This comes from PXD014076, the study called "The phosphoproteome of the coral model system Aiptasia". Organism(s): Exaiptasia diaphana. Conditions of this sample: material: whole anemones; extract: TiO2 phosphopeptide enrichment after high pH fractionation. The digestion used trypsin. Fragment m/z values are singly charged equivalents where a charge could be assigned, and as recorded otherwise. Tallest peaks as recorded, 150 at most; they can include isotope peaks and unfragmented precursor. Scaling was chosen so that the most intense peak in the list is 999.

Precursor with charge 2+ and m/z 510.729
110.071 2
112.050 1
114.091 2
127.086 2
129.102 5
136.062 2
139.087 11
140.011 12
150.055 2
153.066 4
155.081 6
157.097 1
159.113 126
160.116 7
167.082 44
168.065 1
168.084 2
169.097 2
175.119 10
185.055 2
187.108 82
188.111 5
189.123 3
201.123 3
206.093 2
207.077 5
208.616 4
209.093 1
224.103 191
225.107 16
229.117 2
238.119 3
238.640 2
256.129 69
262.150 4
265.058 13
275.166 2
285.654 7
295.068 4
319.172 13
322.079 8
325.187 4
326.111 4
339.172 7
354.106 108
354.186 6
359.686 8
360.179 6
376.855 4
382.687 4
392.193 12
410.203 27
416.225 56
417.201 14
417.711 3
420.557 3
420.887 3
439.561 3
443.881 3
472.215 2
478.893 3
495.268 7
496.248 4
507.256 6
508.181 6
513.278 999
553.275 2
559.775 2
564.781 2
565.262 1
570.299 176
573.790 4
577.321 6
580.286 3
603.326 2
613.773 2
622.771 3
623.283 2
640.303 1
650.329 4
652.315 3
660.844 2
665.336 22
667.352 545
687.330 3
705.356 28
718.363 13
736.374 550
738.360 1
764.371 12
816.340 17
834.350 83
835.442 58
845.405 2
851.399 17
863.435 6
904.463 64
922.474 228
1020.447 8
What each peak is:
- y1 +R, 175.119
- y2 +S, 262.150
- y3 +G, 319.172
- y4 +P, 416.225
- y5 +P, 513.278
- y6 +G, 570.299
- y6²⁺, 285.654
- y7 +P, 667.352
- y8 +S(ph), 834.350
- b2 +SV, 187.108
- b3 +S(ph), 354.106
- b5 +PG, 508.181
- y5-H2O, 495.268
- y5-NH3, 496.248
- y6-NH3, 553.275
- y7-NH3, 650.329
- y8-H3PO4, 736.374
- y8-H2O, 816.340
- y9-H3PO4, 835.442
- b2-H2O, 169.097
- b3-H3PO4, 256.129
- b5-H3PO4, 410.203
- b6-H3PO4, 507.256
- a2, 159.113
- a3, 326.111
- prec, 1020.447
- PG-CO internal, 127.086
- PG internal, 155.081
- S(ph)P internal, 265.058
- S(ph)PG internal, 322.079
- a2 13C, 160.116
- b2 13C, 188.111
Putative peptide: SVS(ph)PGPPGSR
How sure: high, 99%
PTMs: phosphorylation on S3; Formula: C39H66N13O17P; Cleavages seen: 8 of 9; Observed mass: 1019.443 Da